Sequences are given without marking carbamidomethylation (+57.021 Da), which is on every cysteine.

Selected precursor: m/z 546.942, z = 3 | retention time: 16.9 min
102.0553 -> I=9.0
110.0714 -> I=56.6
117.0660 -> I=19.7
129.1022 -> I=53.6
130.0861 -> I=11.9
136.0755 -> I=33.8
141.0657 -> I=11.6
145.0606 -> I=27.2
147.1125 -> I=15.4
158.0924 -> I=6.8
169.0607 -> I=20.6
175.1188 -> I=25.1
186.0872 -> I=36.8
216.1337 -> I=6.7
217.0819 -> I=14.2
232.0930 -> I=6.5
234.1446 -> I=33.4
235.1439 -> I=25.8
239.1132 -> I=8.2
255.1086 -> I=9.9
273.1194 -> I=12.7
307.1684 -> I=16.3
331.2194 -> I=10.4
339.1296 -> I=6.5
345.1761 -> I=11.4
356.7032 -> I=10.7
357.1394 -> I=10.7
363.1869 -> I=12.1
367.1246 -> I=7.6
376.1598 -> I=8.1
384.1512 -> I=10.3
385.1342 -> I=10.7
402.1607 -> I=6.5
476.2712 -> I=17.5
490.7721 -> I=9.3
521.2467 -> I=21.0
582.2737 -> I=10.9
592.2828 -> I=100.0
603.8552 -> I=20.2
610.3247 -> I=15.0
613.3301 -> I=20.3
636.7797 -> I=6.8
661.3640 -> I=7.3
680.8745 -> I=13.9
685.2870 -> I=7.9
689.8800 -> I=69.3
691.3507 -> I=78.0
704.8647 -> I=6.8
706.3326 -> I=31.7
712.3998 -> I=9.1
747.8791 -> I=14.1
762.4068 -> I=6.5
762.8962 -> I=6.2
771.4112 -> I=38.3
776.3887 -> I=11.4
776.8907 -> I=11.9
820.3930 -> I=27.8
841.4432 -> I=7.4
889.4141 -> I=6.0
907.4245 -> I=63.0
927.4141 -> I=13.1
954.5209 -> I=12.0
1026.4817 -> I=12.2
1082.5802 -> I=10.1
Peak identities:
- 147.1125: y1
- 234.1446: y2
- 363.1869: y3
- 476.2712: y4
- 613.3301: y5
- 307.1684: y5^2
- 712.3998: y6
- 356.7032: y6^2
- 841.4432: y7
- 954.5209: y8
- 1082.5802: y9
- 610.3247: y10^2
- 747.8791: y13^2
- 776.3887: y14^2
- 145.0606: b2
- 232.0930: b3
- 685.2870: b7
- 927.4141: b9
- 1026.4817: b10
- 582.2737: b11^2
- 129.1022: y1-18
- 130.0861: y1-17
- 216.1337: y2-18
- 345.1761: y3-18
- 402.1607: b5-18
- 117.0660: a2
- 102.0553: imm(E)
- 110.0714: imm(H)
- 776.8907: y14^2 iso1
Top candidate: SGSSTHQLEVHIESK (near certain, 99%)
Formula: C68H111N21O26 | Share of listed intensity explained: 38% | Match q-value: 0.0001 | Protein: Bone morphogenetic protein 10 (BMP10, O95393) | Position in protein: 213-227 | Taxon: Homo sapiens

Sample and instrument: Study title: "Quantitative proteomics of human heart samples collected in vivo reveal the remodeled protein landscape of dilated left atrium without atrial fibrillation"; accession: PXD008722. Species: Homo sapiens. Sample conditions: material: right atrium biopsy; clinical group: mitral valve regurgitation; fraction: 8. Digestion protease: trypsin. Fragmentation was carried out by HCD, with Q Exactive as the instrument.